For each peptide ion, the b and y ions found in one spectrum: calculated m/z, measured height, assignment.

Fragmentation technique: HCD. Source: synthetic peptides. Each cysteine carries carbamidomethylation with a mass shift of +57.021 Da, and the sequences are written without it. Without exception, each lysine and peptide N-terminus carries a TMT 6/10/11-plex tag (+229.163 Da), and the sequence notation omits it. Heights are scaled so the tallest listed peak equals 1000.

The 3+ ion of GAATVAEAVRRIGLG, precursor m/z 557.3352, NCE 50
189.123 50 y(2)
287.192 170 b(1)
358.229 490 b(2)
359.229 90 y(4)
421.272 120 y(8)^2+
429.266 900 b(3)
515.330 160 y(5)
530.314 1000 b(4)
629.382 320 b(5)
692.407 40 y(14)^2+
700.419 130 b(6)
829.462 50 b(7)
841.537 30 y(8)
900.499 60 b(8)
999.567 60 b(9)
1041.616 30 y(10)

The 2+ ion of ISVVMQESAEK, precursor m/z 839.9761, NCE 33
343.254 1000 b(1)
376.276 890 y(1)
430.286 880 b(2)
505.318 350 y(2)
529.355 900 b(3)
576.355 260 y(3)
628.423 810 b(4)
663.387 500 y(4)
759.464 330 b(5)
792.430 300 y(5)
887.522 190 b(6)
920.489 240 y(6)
1016.565 200 b(7)
1051.529 400 y(7)
1103.597 70 b(8)
1150.598 250 y(8)
1174.634 50 b(9)
1249.666 70 y(9)
1303.677 80 b(10)
1336.698 270 y(10)

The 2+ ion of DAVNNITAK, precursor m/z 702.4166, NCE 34
345.197 1000 b(1)
376.276 870 y(1)
388.247 300 y(5)^2+
416.234 880 b(2)
447.313 570 y(2)
515.303 710 b(3)
548.361 910 y(3)
629.346 320 b(4)
661.445 230 y(4)
743.389 410 b(5)
775.488 190 y(5)
856.473 290 b(6)
889.530 340 y(6)
957.520 140 b(7)
988.599 130 y(7)
1028.557 100 b(8)
1059.636 170 y(8)

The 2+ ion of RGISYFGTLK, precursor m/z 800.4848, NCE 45
376.276 1000 y(1)
386.271 510 b(1)
443.293 110 b(2)
489.360 270 y(2)
505.785 60 b(7)^2+
556.377 60 b(3)
590.407 140 y(3)
643.409 90 b(4)
647.429 210 y(4)
794.497 190 y(5)
806.472 90 b(5)
953.541 70 b(6)
957.561 70 y(6)
1010.562 80 b(7)
1044.593 80 y(7)
1111.610 50 b(8)
1214.698 70 y(9)
1224.694 100 b(9)

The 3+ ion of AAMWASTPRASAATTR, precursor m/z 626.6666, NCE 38
175.119 1000 y(1)
276.167 56 y(2)
301.207 278 b(1)
372.244 389 b(2)
448.251 56 y(4)
465.759 278 y(9)^2+
503.285 833 b(3)
519.289 111 y(5)
559.799 56 y(11)^2+
595.318 444 y(12)^2+
601.321 222 b(9)^2+
606.321 222 y(6)
677.358 389 y(7)
688.357 167 y(13)^2+
689.364 500 b(4)
715.874 222 b(12)^2+
751.393 444 b(13)^2+
753.878 167 y(14)^2+
760.401 444 b(5)
789.396 333 y(15)^2+
801.917 278 b(14)^2+
847.433 222 b(6)
852.440 222 b(15)^2+
948.481 167 b(7)

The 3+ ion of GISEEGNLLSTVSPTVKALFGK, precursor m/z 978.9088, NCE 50
287.192 530 b(1)
376.276 120 y(1)
400.276 380 b(2)
433.297 190 y(2)
487.308 270 b(3)
580.366 170 y(3)
616.350 480 b(4)
693.450 80 y(4)
745.393 330 b(5)
764.487 100 y(5)
802.414 400 b(6)
916.457 1000 b(7)
1029.541 240 b(8)
1121.745 20 y(6)
1142.625 80 b(9)
1229.657 30 b(10)